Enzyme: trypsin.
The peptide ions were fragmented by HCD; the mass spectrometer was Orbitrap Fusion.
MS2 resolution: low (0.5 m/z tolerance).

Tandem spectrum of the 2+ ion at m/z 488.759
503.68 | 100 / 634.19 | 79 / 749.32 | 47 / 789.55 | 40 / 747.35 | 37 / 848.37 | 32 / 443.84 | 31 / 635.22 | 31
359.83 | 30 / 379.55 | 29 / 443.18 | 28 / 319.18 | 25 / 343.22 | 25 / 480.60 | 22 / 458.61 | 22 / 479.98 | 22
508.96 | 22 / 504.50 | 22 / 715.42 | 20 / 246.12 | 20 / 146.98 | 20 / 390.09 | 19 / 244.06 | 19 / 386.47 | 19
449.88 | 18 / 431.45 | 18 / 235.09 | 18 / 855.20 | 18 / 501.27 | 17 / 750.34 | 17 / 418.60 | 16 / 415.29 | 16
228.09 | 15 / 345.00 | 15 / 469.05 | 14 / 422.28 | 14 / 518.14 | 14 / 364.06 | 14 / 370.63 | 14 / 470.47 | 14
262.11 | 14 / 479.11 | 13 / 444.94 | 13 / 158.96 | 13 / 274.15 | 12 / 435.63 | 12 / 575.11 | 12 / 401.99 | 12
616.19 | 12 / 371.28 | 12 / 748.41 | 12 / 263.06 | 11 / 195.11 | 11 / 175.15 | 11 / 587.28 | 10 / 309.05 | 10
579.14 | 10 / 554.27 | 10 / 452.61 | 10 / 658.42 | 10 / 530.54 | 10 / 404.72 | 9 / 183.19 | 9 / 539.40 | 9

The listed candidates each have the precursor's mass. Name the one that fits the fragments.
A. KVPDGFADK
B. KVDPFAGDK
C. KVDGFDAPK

Candidate B, KVDPFAGDK.

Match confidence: firm, 99%
Annotated peaks: y1 (146.98), y2 (262.11), y3 (319.18), y4 (390.09), y6 (634.19), y7 (749.32), y8 (848.37), b2 (228.09), b3 (343.22), b5 (587.28), b6 (658.42), b7 (715.42), y2-18 (244.06), b4-18 (422.28), parent-18^2+ (479.98), y6 isotope (635.22), y7 isotope (750.34)